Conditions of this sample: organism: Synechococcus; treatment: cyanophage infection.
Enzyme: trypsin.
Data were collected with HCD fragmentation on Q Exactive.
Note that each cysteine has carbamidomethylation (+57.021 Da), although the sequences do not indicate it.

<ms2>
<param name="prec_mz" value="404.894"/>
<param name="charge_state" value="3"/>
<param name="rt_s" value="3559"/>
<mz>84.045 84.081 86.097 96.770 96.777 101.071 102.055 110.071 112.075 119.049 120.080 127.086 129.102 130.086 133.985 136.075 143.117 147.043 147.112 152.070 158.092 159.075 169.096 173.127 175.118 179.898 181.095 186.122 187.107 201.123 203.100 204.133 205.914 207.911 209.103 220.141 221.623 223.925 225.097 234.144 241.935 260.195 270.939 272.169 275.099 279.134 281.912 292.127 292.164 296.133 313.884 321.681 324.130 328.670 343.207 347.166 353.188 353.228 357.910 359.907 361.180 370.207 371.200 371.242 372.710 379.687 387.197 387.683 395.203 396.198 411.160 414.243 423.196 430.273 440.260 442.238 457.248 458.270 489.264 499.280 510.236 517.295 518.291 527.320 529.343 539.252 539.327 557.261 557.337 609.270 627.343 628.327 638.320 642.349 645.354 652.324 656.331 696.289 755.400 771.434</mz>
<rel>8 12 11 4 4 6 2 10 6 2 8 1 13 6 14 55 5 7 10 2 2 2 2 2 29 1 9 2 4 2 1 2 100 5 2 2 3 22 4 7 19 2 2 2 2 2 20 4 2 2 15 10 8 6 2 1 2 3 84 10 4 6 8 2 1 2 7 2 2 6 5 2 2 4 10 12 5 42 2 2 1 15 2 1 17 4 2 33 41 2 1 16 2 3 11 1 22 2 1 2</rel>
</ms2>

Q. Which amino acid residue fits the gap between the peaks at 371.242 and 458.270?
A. A gap of 87.028 fits serine (S), residue mass 87.032.

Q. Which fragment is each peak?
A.
b4 458.27
b5 557.34
y5 557.26
y6 656.33
a5 529.34
y1-H2O 129.10
y4 442.24
Imm-K-NH3 84.08
Imm-L/I 86.10
Imm-H 110.07
y1 147.11
b4-H2O 440.26
int(DAH) 324.13
y3 371.20
y2 234.14
y6 2+ 328.67
y1-NH3 130.09
int(DAHS) 411.16
y5-H2O 539.25
a4 430.27
y4 2+ 221.62
b3-H2O 353.23
b7 771.43
y3-H2O 353.19
b3 2+ 186.12
b5-H2O 539.33
int(VDAH) 423.20
y5 2+ 279.13
y6-H2O 638.32
int(AHS) 296.13
b3 371.24
b2-NH3 2+ 127.09
y7 755.40

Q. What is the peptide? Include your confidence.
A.
- RLTSVVDAHSK (99%)

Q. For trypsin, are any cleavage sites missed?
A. 1 skipped, after R1.

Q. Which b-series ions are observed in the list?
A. b3, b4, b5 and b7.